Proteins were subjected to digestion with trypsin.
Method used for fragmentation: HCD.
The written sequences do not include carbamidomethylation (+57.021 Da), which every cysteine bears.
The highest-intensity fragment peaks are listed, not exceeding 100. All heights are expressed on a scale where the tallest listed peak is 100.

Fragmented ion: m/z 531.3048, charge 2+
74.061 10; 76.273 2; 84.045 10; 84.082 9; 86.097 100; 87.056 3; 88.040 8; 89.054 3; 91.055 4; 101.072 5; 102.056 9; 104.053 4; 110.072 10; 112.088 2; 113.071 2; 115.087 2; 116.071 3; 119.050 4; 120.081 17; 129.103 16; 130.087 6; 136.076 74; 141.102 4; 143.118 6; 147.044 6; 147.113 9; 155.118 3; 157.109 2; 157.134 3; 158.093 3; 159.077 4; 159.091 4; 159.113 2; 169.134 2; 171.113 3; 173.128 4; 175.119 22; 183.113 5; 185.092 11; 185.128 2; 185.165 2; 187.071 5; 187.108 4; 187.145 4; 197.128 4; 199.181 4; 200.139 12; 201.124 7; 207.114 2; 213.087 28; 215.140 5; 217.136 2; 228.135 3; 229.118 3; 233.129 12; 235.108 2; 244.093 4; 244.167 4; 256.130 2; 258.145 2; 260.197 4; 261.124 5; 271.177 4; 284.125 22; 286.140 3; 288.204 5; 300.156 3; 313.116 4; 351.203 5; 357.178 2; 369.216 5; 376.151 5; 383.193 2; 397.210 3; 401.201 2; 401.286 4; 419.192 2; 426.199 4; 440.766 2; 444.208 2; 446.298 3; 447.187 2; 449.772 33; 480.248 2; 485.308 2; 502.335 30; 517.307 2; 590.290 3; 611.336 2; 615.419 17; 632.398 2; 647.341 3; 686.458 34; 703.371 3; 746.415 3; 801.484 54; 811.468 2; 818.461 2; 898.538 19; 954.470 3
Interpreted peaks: 86.097: imm(L/I), 136.076: imm(Y), 801.484: y7, 686.458: y6, 449.772: y8^2, 502.335: y4, 213.087: PD internal, 284.125: PDA internal, 175.119: y1, 898.538: y8, 615.419: y5, 233.129: a2, 185.092: PD-CO internal, 74.061: imm(T), 88.040: imm(D), 215.140: IT internal, 187.071: DA internal, 261.124: b2, 376.151: b3, 288.204: y2, 159.077: DA-CO internal, 401.286: y3, 187.145: IT-CO internal, 197.128: IT-H2O internal, 271.177: y2-NH3, 157.134: AI-CO internal, 397.210: PDAI internal, 300.156: DAI internal, 158.093: y1-NH3, 419.192: a4, 185.128: AI internal, 447.187: b4, 401.201: DAIT internal, 112.088: imm(R-NH3), 485.308: y4-NH3, 440.766: y8-H2O^2, 157.109: y1-H2O
Leading candidate: YPDAITLLR (confidence 99%)
Modifications: none
Theoretical neutral mass: 1060.5917 Da
Error: +3.2 ppm
Explained intensity: 67%
Bonds covered: 8 of 8